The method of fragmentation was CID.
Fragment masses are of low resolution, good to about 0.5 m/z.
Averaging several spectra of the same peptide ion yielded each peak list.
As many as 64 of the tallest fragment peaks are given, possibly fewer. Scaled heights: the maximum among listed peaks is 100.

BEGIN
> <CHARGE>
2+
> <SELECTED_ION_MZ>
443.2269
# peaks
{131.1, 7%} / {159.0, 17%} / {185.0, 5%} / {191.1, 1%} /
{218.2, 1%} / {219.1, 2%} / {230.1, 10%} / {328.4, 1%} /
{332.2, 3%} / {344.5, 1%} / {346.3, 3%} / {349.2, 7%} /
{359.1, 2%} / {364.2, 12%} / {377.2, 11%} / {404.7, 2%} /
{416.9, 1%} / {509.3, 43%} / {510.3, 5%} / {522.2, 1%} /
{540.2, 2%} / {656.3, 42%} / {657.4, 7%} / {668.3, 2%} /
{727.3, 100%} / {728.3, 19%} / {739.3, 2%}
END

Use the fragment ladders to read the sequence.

The neutral mass calculated from the precursor m/z 443.2269 and charge 2+ is 884.439 Da.

Series: y; read from: C-terminus; start: water plus a proton (19.018):
y 346.3: +327.3 = a stretch of undetermined residues
y 509.3: +163.0 = Y
y 656.3: +147.0 = F
y 727.3: +71.0 = A
End of the y ladder to MH+: 158.1 = perhaps A + S, or G + T (order unknown)

b ladder from the N-terminus, baseline proton = 1.007:
b2 159.0: +158.0 = perhaps A + S, or G + T (order unknown)
b3 230.1: +71.1 = A
b4 377.2: +147.1 = F
b5 540.2: +163.0 = Y
b6 668.3: +128.1 = K/Q
b7 739.3: +71.0 = A
What is left from the last b ion to MH+ less water: 128.1 = K/Q

Result: {158.0}AFY(K/Q)A(K/Q), incomplete where a mass is shown.

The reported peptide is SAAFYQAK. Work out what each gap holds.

158.0: SA, 158.069 by calculation
Calculated mass 884.439 Da; observed 884.439 Da.

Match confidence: confident, 99%
Fragment matches: 727.3 y6, 509.3 y4, 656.3 y5, 728.3 y6 iso1, 159.0 b2, 364.2 y6++, 377.2 b4, 230.1 b3, 131.1 a2, 657.4 y5 iso1, 349.2 a4, 510.3 y4 iso1, 346.3 y3, 739.3 b7, 540.2 b5, 668.3 b6, 522.2 b5-H2O